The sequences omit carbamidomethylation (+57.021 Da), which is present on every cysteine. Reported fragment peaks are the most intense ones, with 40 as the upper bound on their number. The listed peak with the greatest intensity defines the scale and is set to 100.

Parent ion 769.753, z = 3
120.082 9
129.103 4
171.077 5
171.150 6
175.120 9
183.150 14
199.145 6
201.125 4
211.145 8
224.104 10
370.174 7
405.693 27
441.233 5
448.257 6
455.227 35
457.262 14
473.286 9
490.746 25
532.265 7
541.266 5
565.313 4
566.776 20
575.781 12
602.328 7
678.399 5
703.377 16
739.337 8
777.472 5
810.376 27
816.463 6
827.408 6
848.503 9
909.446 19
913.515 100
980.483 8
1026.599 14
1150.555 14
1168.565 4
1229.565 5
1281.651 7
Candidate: [Gln->pyro-Glu]-QDRDIQAVATSLLPLTEANLR [99%]
Modifications: cyclisation to pyroglutamate on the N-terminus; Molecular formula: C99H167N29O34; Calculated mass: 2306.2230 Da; Intensity explained: 82%; Bond coverage: 13 of 20; From protein: Shiftless antiviral inhibitor of ribosomal frameshifting protein (SHFL, Q9NUL5); Residues: 73-93; Protein's organism: Homo sapiens; Measured neutral mass: 2306.237 Da; Order taken from the database: Q1-Q6, A18-L20
Peak assignments: y1 175.120, internal-LP-CO 183.150, internal-SL 201.125, internal-LP 211.145, b6++ 370.174, b7++ 405.693, internal-PLTE 441.233, y8-H2O++ 448.257, b8++ 455.227, y8++ 457.262, y4 473.286, b9++ 490.746, b10-H2O++ 532.265, b10++ 541.266, b11-H2O++ 575.781, y5 602.328, y6 703.377, b6 739.337, b7 810.376, y7 816.463, b8 909.446, y8 913.515, b9 980.483, y9 1026.599, b11-H2O 1150.555, b11 1168.565, b12 1281.651

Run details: The sample was sourced from Homo sapiens. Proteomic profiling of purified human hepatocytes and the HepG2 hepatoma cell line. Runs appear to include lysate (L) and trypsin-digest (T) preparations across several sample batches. The digesting enzyme was trypsin. Fragmented using HCD.